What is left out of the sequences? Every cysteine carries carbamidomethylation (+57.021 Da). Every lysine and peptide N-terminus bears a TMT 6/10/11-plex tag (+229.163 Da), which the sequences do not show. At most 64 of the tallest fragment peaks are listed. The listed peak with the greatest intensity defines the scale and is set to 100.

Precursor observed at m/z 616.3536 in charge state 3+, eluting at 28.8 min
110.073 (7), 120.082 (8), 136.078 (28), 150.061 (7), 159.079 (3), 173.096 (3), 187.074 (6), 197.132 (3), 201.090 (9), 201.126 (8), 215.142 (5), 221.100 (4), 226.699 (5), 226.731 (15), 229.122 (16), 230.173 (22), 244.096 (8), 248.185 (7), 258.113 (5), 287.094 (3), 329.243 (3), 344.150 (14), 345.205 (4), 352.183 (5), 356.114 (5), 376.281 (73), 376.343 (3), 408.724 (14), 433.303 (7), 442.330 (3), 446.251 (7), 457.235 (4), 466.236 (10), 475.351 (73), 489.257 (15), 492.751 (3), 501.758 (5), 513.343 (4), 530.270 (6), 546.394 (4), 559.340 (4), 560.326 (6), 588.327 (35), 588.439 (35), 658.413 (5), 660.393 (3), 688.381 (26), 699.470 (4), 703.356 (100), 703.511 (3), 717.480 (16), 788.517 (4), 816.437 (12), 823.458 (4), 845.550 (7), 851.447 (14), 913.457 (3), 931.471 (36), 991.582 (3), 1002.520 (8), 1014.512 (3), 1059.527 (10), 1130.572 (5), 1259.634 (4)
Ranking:
1) DSGVDIDAGAELVK (firm, 99%)
Mass error: +16.2 ppm | Share of listed intensity explained: 70% | Bond coverage: 12 of 13 | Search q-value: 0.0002
Assigned peaks:
- y1, 376.28
- y2, 475.35
- y3, 588.44
- y4, 717.48
- y5, 788.52
- y6, 845.55
- b1, 345.21
- b3, 489.26
- b4, 588.33
- b5, 703.36
- b6, 816.44
- b7, 931.47
- b8, 1002.52
- b9, 1059.53
- b10, 1130.57
- b11, 1259.63
- y4-H2O, 699.47
- b7-H2O, 913.46
- a4, 560.33
- int. DA-CO, 159.08
- int. AE-CO, 173.10
- int. DA, 187.07
- int. AE, 201.09
- int. DI-CO, 201.13
- int. DI, 229.12
- int. DAG, 244.10
- int. GAE, 258.11
- int. DID, 344.15
- cleaved tag, 230.17

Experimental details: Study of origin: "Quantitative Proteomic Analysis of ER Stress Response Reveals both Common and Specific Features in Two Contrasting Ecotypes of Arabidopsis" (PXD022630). Derived from Arabidopsis thaliana. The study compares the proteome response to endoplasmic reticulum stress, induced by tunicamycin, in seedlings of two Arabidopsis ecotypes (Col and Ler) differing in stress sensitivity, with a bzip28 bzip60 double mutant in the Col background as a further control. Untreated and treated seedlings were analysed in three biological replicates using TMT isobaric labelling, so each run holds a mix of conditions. Conditions of this sample: material: whole seedlings. The protease here was trypsin. Instrument: Q Exactive (fragmentation by HCD).